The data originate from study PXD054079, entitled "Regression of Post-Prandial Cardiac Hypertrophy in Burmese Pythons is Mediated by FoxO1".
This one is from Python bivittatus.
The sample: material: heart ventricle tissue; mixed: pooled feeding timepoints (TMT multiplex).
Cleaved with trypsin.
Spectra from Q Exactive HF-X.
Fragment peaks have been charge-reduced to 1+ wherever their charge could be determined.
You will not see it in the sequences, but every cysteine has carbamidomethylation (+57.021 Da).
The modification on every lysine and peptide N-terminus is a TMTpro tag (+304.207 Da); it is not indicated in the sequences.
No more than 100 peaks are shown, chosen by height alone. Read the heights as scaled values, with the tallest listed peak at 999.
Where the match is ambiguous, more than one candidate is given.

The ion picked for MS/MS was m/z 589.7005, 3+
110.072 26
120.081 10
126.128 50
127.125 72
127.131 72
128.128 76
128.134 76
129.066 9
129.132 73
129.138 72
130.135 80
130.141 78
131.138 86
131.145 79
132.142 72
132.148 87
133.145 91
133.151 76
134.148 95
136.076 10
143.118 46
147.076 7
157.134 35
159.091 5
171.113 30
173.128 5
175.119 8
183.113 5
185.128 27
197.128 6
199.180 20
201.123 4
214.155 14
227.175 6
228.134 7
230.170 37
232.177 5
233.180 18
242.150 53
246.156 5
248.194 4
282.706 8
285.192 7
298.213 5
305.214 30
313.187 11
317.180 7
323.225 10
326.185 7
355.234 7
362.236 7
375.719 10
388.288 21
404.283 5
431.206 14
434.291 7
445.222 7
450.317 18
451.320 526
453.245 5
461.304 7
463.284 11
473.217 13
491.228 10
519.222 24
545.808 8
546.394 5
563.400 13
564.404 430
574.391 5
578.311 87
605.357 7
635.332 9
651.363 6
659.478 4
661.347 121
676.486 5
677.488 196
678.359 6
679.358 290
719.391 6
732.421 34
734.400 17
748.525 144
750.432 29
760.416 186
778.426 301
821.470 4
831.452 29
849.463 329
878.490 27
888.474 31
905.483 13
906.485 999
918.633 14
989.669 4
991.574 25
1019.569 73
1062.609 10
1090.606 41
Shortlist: {"GTDTVAGIALIK": "99%"}
Molecular formula: C67[13C]14H141N15[15N]4O23
Cleavages seen: 11 of 11
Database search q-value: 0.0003
Species: Python bivittatus
Neutral mass: 1766.080 Da
Stretches of unproven order: none
Fragment annotation: 906.485 [b7], 451.320 [y1], 564.404 [y2], 849.463 [b6], 778.426 [b5], 679.358 [b4], 677.488 [y3], 760.416 [b5-H2O], 748.525 [y4], 661.347 [b4-H2O], 134.148 [reporter ion], 133.145 [reporter ion], 578.311 [b3], 132.148 [reporter ion], 131.138 [reporter ion], 130.135 [reporter ion], 131.145 [reporter ion], 130.141 [reporter ion], 133.151 [reporter ion], 128.128 [reporter ion], 128.134 [reporter ion], 1019.569 [b8], 129.132 [reporter ion], 129.138 [reporter ion], 127.125 [reporter ion], 132.142 [reporter ion], 127.131 [reporter ion], 242.150 [int AGI], 126.128 [reporter ion], 143.118 [int VA-CO], 1090.606 [b9], 157.134 [int IA-CO], 888.474 [b7-H2O], 171.113 [int VA], 305.214 [tag ion], 750.432 [a5], 831.452 [b6-H2O], 878.490 [a7], 185.128 [int IA], 991.574 [a8], 199.180 [int LI-CO], 918.633 [y6], 463.284 [b2], 313.187 [int AGIA], 1062.609 [a9], 129.066 [int AG], 282.706 [y2²⁺], 362.236 [b1], 228.134 [int VAG], 434.291 [y1-NH3], 355.234 [int GIAL], 651.363 [a4], 227.175 [int LI], 173.128 [int TV-CO], 298.213 [int IAL], 183.113 [int TV-H2O], 546.394 [y2-H2O], 821.470 [a6], 659.478 [y3-H2O], 989.669 [y7], 201.123 [int TV]